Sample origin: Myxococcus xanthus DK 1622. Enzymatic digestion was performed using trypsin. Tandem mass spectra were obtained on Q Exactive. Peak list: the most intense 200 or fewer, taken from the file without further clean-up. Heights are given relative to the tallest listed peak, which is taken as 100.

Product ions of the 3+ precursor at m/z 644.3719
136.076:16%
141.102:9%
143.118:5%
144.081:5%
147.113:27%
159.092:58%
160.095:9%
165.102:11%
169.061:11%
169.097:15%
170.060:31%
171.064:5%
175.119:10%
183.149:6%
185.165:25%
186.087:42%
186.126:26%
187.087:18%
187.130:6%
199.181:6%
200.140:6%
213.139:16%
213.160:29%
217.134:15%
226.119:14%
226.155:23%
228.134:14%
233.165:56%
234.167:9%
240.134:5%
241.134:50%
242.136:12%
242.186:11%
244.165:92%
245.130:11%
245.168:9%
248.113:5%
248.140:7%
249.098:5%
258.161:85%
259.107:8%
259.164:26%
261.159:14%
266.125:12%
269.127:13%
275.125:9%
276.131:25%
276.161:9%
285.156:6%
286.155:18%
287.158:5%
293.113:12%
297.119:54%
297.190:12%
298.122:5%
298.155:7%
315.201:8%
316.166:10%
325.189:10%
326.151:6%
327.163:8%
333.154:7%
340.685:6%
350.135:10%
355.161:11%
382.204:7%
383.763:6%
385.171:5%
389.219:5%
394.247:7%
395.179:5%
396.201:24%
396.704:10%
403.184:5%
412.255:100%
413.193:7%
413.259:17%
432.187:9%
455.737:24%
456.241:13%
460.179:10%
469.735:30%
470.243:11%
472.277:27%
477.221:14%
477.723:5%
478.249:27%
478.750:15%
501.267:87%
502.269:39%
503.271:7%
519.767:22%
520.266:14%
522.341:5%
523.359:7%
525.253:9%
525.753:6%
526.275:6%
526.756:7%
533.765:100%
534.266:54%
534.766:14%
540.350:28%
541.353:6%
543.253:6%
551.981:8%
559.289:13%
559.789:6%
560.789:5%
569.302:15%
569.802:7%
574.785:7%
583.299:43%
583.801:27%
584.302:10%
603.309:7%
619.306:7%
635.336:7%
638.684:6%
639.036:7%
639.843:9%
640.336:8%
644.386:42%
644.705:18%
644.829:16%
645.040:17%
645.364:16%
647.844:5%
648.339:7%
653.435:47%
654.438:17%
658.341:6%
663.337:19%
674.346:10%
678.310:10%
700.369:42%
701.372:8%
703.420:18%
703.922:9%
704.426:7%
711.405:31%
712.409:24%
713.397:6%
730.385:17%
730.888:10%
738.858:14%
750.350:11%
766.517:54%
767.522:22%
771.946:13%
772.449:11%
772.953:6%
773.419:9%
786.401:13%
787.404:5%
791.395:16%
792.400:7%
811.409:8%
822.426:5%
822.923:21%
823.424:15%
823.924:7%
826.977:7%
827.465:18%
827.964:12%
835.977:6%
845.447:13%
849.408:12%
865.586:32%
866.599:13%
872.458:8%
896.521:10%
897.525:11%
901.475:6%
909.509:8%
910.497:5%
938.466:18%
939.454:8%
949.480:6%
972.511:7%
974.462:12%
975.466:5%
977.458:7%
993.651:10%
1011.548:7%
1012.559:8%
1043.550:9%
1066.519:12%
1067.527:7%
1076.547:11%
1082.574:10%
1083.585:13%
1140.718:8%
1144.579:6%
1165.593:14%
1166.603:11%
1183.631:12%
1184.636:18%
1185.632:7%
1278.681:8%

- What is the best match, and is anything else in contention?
  LFQHHQFQVILKPAPK
Conf.: 0.99

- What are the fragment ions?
  147.11 = y1; 226.16 = y2-H2O; 233.17 = a2; 234.17 = a2 13C; 244.17 = y2; 245.17 = y2 13C; 261.16 = b2; 297.19 = y3-H2O; 315.20 = y3; 383.76 = y7²⁺; 389.22 = b3; 394.25 = y4-H2O; 396.20 = b6²⁺; 396.70 = b6²⁺ 13C; 403.18 = internal-QHH; 412.26 = y4; 413.19 = internal-FQH; 413.26 = y4 13C; 469.74 = b7²⁺; 525.25 = b8-NH3²⁺; 525.75 = b8-NH3²⁺ 13C; 526.28 = b4; 533.77 = b8²⁺; 534.27 = b8²⁺ 13C; 534.77 = b8²⁺ 13C2; 540.35 = y5; 541.35 = y5 13C; 574.79 = b9-NH3²⁺; 583.30 = b9²⁺; 583.80 = b9²⁺ 13C; 584.30 = b9²⁺ 13C2; 639.84 = b10²⁺; 653.44 = y6; 654.44 = y6 13C; 663.34 = b5; 703.42 = y12²⁺; 703.92 = y12²⁺ 13C; 704.43 = y12²⁺ 13C2; 766.52 = y7; 767.52 = y7 13C; 771.95 = y13²⁺; 772.45 = y13²⁺ 13C; 772.95 = y13²⁺ 13C2; 791.40 = b6; 792.40 = b6 13C; 827.47 = y14-NH3²⁺; 827.96 = y14-NH3²⁺ 13C; 835.98 = y14²⁺; 865.59 = y8; 909.51 = y15²⁺; 938.47 = b7; 993.65 = y9; 1066.52 = b8; 1067.53 = b8 13C; 1140.72 = y10; 1165.59 = b9; 1166.60 = b9 13C; 1278.68 = b10
Probably co-isolated: WVGQFQTADGKPIPQEK (3+, m/z 643.67): 286.16 = b2; 501.27 = y4; 711.41 = y6; 896.52 = y8; 1011.55 = y9; 1183.63 = y11